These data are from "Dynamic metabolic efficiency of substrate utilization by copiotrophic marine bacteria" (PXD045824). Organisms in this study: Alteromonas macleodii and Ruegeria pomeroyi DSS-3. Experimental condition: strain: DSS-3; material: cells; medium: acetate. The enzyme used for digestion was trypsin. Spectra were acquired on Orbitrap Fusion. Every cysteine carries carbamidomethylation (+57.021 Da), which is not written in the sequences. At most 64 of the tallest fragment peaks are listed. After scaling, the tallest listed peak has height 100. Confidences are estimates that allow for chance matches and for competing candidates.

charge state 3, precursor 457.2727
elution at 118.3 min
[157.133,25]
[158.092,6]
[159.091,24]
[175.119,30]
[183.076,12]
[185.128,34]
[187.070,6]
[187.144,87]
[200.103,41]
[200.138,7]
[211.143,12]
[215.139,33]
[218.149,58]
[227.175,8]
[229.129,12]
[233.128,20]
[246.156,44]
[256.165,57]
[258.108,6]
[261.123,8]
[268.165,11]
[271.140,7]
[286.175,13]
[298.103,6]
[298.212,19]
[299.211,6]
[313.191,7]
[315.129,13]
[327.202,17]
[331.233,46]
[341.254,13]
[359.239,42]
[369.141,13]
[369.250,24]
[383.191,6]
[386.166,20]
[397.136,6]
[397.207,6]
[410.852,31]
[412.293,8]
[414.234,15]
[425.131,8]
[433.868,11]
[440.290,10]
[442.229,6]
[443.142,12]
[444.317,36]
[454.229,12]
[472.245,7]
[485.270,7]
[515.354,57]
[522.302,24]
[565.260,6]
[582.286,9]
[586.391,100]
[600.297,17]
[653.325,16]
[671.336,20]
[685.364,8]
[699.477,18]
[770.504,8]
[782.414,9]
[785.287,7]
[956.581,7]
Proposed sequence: TLAQADALAALLAK
Assignment confidence: 99%
Modifications: none
Elemental formula: C61H108N16O19
Error: -1.0 ppm
Intensity explained: 66%
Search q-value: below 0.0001
Source protein: Adenylate kinase (adk-1, Q5LW36)
Protein positions: 88-101
Species: Ruegeria pomeroyi
Neutral mass: 1368.796 Da
Stretches of unproven order: T1-L2, A13-K14
Peak identities:
y2 +AK 218.149
y3 +L 331.233
y4 +L 444.317
y5 +A 515.354
y6 +A 586.391
y7 +L 699.477
y10 +ADA 956.581
b2 +TL 215.139
b3 +A 286.175
b4 +Q 414.234
b5 +A 485.270
b6 +D 600.297
b7 +A 671.336
y2-H2O 200.138
b3-H2O 268.165
b4-NH3 397.207
b6-H2O 582.286
b7-H2O 653.325
a2 187.144
int(LA-CO) 157.133
int(LA) 185.128
int(AD) 187.070
int(AQ) 200.103
int(LL) 227.175
int(ALA) 256.165
int(ADA) 258.108
int(AQA) 271.140
int(ALL) 298.212
int(QAD) 315.129
int(ALAA) 327.202
int(LAAL) 369.250
int(AQAD) 386.166